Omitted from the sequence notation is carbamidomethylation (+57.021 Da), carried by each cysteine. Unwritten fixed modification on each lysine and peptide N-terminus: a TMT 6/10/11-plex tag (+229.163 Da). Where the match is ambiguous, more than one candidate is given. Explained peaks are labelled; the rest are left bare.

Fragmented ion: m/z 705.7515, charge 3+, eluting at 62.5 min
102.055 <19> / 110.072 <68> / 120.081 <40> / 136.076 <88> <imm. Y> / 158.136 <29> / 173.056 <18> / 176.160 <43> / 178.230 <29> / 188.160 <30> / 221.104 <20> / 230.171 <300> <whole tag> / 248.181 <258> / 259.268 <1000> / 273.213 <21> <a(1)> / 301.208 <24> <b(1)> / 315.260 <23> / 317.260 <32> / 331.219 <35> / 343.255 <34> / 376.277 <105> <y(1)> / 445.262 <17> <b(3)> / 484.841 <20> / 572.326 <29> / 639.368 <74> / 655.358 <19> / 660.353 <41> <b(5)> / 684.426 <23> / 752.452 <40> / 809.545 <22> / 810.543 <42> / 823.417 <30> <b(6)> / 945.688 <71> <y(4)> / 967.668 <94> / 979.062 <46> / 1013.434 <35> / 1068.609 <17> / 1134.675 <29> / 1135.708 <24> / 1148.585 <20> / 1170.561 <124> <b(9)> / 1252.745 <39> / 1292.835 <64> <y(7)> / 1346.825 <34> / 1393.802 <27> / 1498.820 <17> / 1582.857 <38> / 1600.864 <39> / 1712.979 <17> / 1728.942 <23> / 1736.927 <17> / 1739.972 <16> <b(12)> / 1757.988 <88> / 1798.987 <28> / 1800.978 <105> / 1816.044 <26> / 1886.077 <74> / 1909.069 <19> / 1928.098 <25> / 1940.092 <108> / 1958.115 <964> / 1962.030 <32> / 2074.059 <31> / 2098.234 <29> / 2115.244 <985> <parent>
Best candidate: AGSSQYPIDVLKK plus a sodium ion in place of a proton (+21.982 Da), site not determined, probability 40%
Observed mass: 2114.233 Da

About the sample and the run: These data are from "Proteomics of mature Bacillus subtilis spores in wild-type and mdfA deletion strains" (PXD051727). Species of origin: Bacillus subtilis PY79. Sample details: strain: PY79; material: mature spores; extract: high pH reversed-phase peptide fraction; fraction: 6. The digest was prepared with trypsin. Instrument: Orbitrap Fusion.